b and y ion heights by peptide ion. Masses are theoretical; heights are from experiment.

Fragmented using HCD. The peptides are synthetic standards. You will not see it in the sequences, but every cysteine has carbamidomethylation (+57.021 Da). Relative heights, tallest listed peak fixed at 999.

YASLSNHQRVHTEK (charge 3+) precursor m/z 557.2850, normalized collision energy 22
235.108	250	b2
618.316	150	y10 2+
674.858	100	y11 2+
718.374	999	y12 2+
753.892	250	y13 2+

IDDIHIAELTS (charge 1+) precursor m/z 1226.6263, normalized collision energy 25
344.145	20	b3
457.229	10	b4
594.288	729	b5
633.345	20	y6
707.372	999	b6
770.404	220	y7
778.409	470	b7
883.488	140	y8
907.452	769	b8
998.515	50	y9
1020.536	779	b9
1121.584	360	b10

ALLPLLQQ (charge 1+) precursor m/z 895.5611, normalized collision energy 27
147.076	20	y1
185.128	20	b2
275.135	100	y2
298.213	60	b3
388.219	90	y3
395.265	100	b4
508.349	280	b5
598.356	999	y5
621.433	240	b6
711.440	130	y6
749.492	90	b7

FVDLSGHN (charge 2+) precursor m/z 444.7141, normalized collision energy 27
247.144	210	b2
362.171	40	b3
414.173	10	y4
527.257	170	y5
642.284	999	y6
741.353	190	y7

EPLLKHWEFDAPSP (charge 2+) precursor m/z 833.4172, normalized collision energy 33
116.071	726	y1
203.103	454	y2
227.103	57	b2
300.155	999	y3
340.187	68	b3
371.193	125	y4
453.271	57	b4
517.277	34	b8 2+
581.366	23	b5
648.325	45	b10 2+
683.843	68	b11 2+
718.425	23	b6
775.886	57	b13 2+
904.504	91	b7
1033.547	68	b8
1085.469	34	y9
1180.615	57	b9
1213.564	34	y10
1295.642	114	b10
1366.679	284	b11

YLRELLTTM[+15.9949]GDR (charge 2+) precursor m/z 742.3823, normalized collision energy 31
175.119	999	y1
277.155	100	b2
290.146	70	y2
347.167	70	y3
433.256	170	b3
562.298	90	b4
660.851	50	y11 2+
696.298	130	y6
788.466	210	b6
809.382	120	y7
889.514	90	b7
922.466	100	y8
990.562	80	b8
1051.509	170	y9
1137.597	70	b9
1309.646	180	b11

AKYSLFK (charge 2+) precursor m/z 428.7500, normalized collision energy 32
147.113	350	y1
200.139	240	b2
294.181	679	y2
363.203	70	b3
393.231	210	y6 2+
407.265	190	y3
450.235	20	b4
494.297	320	y4
563.319	40	b5
657.361	999	y5
710.387	10	b6
785.456	60	y6

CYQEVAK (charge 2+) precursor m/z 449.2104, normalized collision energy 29
147.113	689	y1
218.150	769	y2
317.218	400	y3
324.101	230	b2
369.195	30	y6 2+
446.261	450	y4
452.160	240	b3
574.320	999	y5
581.202	280	b4
680.271	60	b5
737.383	609	y6
751.308	20	b6

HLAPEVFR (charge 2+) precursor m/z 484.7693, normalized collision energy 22
175.119	30	y1
251.150	879	b2
322.187	220	y2
324.179	30	y5 2+
421.256	40	y3
548.283	20	b5
647.351	460	y5
718.388	999	y6
794.420	10	b7
831.472	280	y7

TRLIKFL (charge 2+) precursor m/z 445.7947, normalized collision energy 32
132.102	110	y1
258.156	100	b2
279.170	270	y2
371.240	529	b3
380.247	470	b6 2+
407.265	40	y3
484.324	430	b4
612.419	999	b5
759.488	70	b6

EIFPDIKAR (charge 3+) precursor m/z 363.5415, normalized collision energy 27
175.119	40	y1
243.134	20	b2
244.171	120	y4 2+
246.156	60	y2
301.685	70	y5 2+
350.211	999	y6 2+
374.251	120	y3
423.745	280	y7 2+
487.335	170	y4
602.362	220	y5
699.415	70	y6

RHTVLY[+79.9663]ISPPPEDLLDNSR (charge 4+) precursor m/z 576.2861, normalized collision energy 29
175.119	80	y1
304.187	60	b5 2+
376.194	240	y3
415.544	70	b10 3+
425.702	669	b6 2+
482.244	60	b7 2+
491.221	959	y4
494.283	150	b4
525.760	420	b8 2+
574.287	440	b9 2+
578.286	90	y10 2+
604.305	999	y5
607.367	200	b5
622.813	160	b10 2+
626.812	150	y11 2+
717.389	90	y6
793.374	230	b13 2+
832.416	330	y7
850.397	210	b6
961.458	170	y8
963.481	90	b7
1050.513	390	b8